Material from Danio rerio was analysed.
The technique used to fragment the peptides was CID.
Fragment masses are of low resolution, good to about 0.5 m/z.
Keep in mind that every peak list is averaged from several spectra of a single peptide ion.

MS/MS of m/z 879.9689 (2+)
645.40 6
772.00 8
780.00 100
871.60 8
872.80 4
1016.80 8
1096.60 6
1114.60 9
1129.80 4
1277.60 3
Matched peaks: y(6) (645.40), y(9) +EEI (1016.80), y(10) +I (1129.80), y(14)^2 (780.00), b(10) (1114.60), b(10)-H2O (1096.60)
Leading candidate: SLPANM(+15.99)IEEISLNIAK
ID confidence: 90%
Other possibilities: none close
Elemental formula: C76H131N19O26S
Theoretical neutral mass: 1757.9233 Da
Explained intensity: 86%
Order not fixed by the main ion series: S1-L2, P3-M6, E8-I10, S11-K16